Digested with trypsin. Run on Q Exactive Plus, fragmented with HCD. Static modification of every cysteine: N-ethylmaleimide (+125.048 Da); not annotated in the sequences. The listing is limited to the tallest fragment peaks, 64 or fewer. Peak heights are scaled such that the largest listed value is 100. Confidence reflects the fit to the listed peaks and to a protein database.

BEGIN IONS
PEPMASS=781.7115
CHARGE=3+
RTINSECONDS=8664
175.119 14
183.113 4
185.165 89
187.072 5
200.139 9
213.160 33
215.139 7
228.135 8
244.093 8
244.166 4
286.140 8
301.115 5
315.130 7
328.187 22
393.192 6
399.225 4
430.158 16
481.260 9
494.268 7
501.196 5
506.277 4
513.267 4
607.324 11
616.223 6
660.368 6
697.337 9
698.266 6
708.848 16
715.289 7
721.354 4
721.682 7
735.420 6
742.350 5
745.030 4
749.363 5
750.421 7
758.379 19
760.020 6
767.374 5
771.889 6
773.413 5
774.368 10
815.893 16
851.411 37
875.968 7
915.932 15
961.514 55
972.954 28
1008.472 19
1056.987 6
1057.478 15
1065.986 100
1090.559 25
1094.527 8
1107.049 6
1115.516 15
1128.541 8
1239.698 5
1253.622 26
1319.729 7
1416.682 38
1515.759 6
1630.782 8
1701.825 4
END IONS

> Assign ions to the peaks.
- y1+ +R, 175.119
- y3+ +MS, 393.192
- y4+ +I, 506.277
- y5+ +T, 607.324
- y6+ +K, 735.420
- y8+ +PE, 961.514
- y8++, 481.260
- y9+ +E, 1090.559
- y10+ +Y, 1253.622
- y11+ +Y, 1416.682
- y11++, 708.848
- y12+ +V, 1515.759
- y12++, 758.379
- y13+ +D, 1630.782
- y13++, 815.893
- y14+ +A, 1701.825
- y14++, 851.411
- y15++ +E, 915.932
- y16++ +N, 972.954
- y17++ +A, 1008.472
- y18++ +D, 1065.986
- y19++ +V, 1115.516
- b2+ +LV, 213.160
- b3+ +D, 328.187
- b4+ +A, 399.225
- b5+ +N, 513.267
- y18-H2O++, 1056.987
- y18-NH3++, 1057.478
- a2+, 185.165
- internal DA, 187.072
- internal TI, 215.139
- internal NE, 244.093
- internal VDA, 286.140
- internal DAN, 301.115
- internal ANE, 315.130
- internal DANE, 430.158

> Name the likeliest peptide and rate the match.
LVDANEADVYYEPEKTIMSR
Confidence: 99%

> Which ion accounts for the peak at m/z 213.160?
m/z 213.160, ion b2+, the first 2 residues (LV), charge 1+.

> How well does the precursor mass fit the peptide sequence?
Theory gives m/z 781.7106; the error is then +1.1 ppm.

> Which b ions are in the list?
b2, b3, b4 and b5.

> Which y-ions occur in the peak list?
y1, y3, y4, y5, y6, y8, y9, y10, y11, y12, y13, y14, y15, y16, y17, y18 and y19.